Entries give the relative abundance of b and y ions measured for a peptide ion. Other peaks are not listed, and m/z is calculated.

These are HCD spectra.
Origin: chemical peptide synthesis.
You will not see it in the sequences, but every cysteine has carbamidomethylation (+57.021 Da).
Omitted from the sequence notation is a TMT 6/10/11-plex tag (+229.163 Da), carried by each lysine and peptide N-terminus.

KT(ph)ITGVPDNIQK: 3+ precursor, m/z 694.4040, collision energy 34
m/z 294.22: 16 (b1++) | m/z 309.21: 1 (y3++) | m/z 376.28: 58 (y1) | m/z 384.72: 57 (b2++) | m/z 441.27: 16 (b3++) | m/z 472.27: 61 (y6++) | m/z 491.79: 7 (b4++) | m/z 504.33: 90 (y2) |
m/z 520.30: 30 (b5++) | m/z 569.84: 79 (b6++) | m/z 587.43: 8 (b1) | m/z 600.84: 3 (y9++) | m/z 617.42: 20 (y3) | m/z 675.88: 14 (b8++) | m/z 731.46: 45 (y4) | m/z 732.90: 8 (b9++) |
m/z 789.44: 4 (b10++) | m/z 846.49: 13 (y5) | m/z 853.47: 1 (b11++) | m/z 943.54: 100 (y6) | m/z 1042.61: 4 (y7) | m/z 1099.63: 10 (y8) | m/z 1138.66: 7 (b6) | m/z 1200.68: 13 (y9) |
m/z 1313.76: 9 (y10)

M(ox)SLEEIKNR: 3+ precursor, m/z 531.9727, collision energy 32
m/z 175.12: 57 (y1) | m/z 289.16: 7 (y2) | m/z 323.71: 3 (y3++) | m/z 377.21: 7 (b1) | m/z 380.26: 100 (y4++) | m/z 444.78: 99 (y5++) | m/z 464.24: 11 (b2) | m/z 509.30: 7 (y6++) |
m/z 565.84: 71 (y7++) | m/z 577.32: 11 (b3) | m/z 609.36: 70 (y8++) | m/z 646.42: 4 (y3) | m/z 653.38: 21 (b7++) | m/z 706.36: 24 (b4) | m/z 710.40: 33 (b8++) | m/z 835.41: 30 (b5) |
m/z 1217.71: 3 (y8)

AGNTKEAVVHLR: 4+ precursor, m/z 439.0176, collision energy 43
m/z 175.12: 94 (y1) | m/z 213.13: 27 (y3++) | m/z 262.67: 4 (y4++) | m/z 288.20: 38 (y2) | m/z 301.21: 24 (b1) | m/z 358.23: 65 (b2) | m/z 425.26: 56 (y3) | m/z 465.79: 67 (b5++) |
m/z 472.27: 51 (b3) | m/z 524.33: 48 (y4) | m/z 530.31: 100 (b6++) | m/z 565.83: 32 (b7++) | m/z 573.32: 8 (b4) | m/z 615.37: 3 (b8++) | m/z 623.40: 14 (y5) | m/z 694.44: 9 (y6) |
m/z 823.48: 5 (y7)

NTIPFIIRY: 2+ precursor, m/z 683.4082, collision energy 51
m/z 182.08: 1 (y1) | m/z 338.18: 7 (y2) | m/z 344.21: 45 (b1) | m/z 356.21: 2 (y5++) | m/z 445.26: 100 (b2) | m/z 451.27: 3 (y3) | m/z 558.34: 78 (b3) | m/z 564.35: 2 (y4) |
m/z 655.40: 7 (b4) | m/z 711.42: 1 (y5) | m/z 802.47: 10 (b5) | m/z 808.47: 5 (y6) | m/z 921.56: 2 (y7) | m/z 1028.63: 1 (b7)

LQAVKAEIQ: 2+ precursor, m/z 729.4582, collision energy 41
m/z 147.08: 11 (y1) | m/z 260.16: 3 (y2) | m/z 343.25: 55 (b1) | m/z 471.31: 63 (b2) | m/z 499.84: 32 (b5++) | m/z 535.36: 25 (b6++) | m/z 542.35: 69 (b3) | m/z 558.33: 11 (y8++) |
m/z 599.88: 100 (b7++) | m/z 641.42: 54 (b4) | m/z 656.42: 23 (b8++) | m/z 817.50: 27 (y5) | m/z 916.57: 14 (y6) | m/z 987.60: 14 (y7) | m/z 998.68: 5 (b5) | m/z 1069.71: 2 (b6) |
m/z 1115.66: 10 (y8) | m/z 1198.76: 4 (b7)

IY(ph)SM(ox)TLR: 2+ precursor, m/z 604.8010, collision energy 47
m/z 175.12: 100 (y1) | m/z 288.20: 48 (y2) | m/z 343.25: 41 (b1) | m/z 389.25: 13 (y3) | m/z 586.28: 18 (b2) | m/z 673.32: 20 (b3) | m/z 820.35: 1 (b4)

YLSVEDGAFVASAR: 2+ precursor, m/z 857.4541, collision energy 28
m/z 175.12: 27 (y1) | m/z 393.23: 73 (b1) | m/z 404.23: 9 (y4) | m/z 506.32: 55 (b2) | m/z 593.35: 27 (b3) | m/z 692.42: 18 (b4) | m/z 778.42: 100 (y8) | m/z 821.46: 18 (b5) |
m/z 893.45: 18 (y9) | m/z 936.49: 45 (b6) | m/z 1022.49: 9 (y10) | m/z 1064.55: 9 (b8) | m/z 1208.59: 18 (y12) | m/z 1321.67: 18 (y13)

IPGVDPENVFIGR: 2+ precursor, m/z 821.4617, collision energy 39
m/z 175.12: 8 (y1) | m/z 232.14: 4 (y2) | m/z 343.25: 60 (b1) | m/z 345.22: 3 (y3) | m/z 440.31: 1 (b2) | m/z 492.29: 5 (y4) | m/z 497.33: 3 (b3) | m/z 591.36: 3 (y5) |
m/z 596.40: 3 (b4) | m/z 650.34: 2 (y12++) | m/z 705.40: 10 (y6) | m/z 711.42: 19 (b5) | m/z 834.45: 1 (y7) | m/z 931.50: 100 (y8) | m/z 937.52: 2 (b7) | m/z 1046.53: 2 (y9) |
m/z 1051.56: 2 (b8) | m/z 1202.62: 2 (y11) | m/z 1299.67: 18 (y12)

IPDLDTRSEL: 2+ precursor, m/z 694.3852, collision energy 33
m/z 132.10: 1 (y1) | m/z 343.25: 98 (b1) | m/z 348.18: 1 (y3) | m/z 504.28: 1 (y4) | m/z 520.80: 7 (b7++) | m/z 523.26: 2 (y9++) | m/z 555.33: 25 (b3) | m/z 564.32: 2 (b8++) |
m/z 605.33: 100 (y5) | m/z 668.42: 3 (b4) | m/z 720.35: 3 (y6) | m/z 783.45: 54 (b5) | m/z 833.44: 17 (y7) | m/z 884.49: 1 (b6) | m/z 948.46: 1 (y8) | m/z 1045.52: 42 (y9)